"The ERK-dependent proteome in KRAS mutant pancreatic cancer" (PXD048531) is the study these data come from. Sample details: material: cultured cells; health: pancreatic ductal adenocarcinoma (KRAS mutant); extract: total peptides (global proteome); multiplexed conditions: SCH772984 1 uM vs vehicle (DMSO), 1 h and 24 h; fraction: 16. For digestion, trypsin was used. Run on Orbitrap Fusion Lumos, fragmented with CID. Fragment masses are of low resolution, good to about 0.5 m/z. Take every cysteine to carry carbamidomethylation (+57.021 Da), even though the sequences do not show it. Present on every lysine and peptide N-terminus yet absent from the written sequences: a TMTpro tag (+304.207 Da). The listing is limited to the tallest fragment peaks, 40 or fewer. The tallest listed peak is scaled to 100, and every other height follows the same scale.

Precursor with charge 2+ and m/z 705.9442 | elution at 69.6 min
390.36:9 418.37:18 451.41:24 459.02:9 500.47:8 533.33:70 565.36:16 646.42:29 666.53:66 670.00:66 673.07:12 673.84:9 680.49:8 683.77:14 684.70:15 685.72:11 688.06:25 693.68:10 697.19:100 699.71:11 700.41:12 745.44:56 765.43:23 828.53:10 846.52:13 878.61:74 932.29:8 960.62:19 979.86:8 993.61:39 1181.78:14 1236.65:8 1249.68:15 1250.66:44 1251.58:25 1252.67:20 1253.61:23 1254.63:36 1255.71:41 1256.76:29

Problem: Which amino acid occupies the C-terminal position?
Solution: The residue is lysine (K).

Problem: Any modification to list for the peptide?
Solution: None.

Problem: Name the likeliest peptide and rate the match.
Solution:
1) LDLVTNK (confident)

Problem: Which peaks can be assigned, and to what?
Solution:
ion	m/z
a1	390.36
b1	418.37
y1	451.41
b2	533.33
y2	565.36
b3	646.42
y3	666.53
p-18(2+)	697.19
b4	745.44
y4	765.43
b5-18	828.53
b5	846.52
y5	878.61
b6	960.62
y6	993.61

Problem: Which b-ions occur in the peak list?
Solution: b1, b2, b3, b4, b5 and b6.

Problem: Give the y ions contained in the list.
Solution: y1, y2, y3, y4, y5 and y6.

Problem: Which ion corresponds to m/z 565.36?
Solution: Ion y2 is the peak at m/z 565.36: the last 2 residues (NK), charge 1+.

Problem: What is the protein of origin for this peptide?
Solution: Protein BANP (BANP, Q8N9N5), residues 81 to 87.